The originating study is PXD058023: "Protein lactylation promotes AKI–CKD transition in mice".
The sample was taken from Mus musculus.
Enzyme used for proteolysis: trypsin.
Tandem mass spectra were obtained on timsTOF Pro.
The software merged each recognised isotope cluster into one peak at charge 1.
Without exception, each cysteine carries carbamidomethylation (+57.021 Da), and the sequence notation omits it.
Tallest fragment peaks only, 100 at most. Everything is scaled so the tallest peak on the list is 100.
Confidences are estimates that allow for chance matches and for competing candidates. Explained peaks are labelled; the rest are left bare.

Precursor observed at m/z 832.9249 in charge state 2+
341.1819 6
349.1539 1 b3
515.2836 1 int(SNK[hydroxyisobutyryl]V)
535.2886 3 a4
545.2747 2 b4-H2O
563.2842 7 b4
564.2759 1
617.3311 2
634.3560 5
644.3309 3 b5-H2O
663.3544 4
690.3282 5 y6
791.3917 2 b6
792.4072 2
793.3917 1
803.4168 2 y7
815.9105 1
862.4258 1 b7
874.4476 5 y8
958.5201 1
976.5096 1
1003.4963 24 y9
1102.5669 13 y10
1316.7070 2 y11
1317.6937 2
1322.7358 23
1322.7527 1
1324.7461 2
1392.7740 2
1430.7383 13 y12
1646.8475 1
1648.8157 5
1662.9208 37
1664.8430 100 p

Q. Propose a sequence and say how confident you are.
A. FSNK[hydroxyisobutyryl]VEAIDVEEAK
Estimated confidence: 90%

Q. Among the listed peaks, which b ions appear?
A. b3, b4, b6 and b7.

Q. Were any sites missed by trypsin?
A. No site was missed.

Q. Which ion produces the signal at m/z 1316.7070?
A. The peak at m/z 1316.7070 is assigned to y11, which represents the last 11 residues (KVEAIDVEEAK), charge 1+.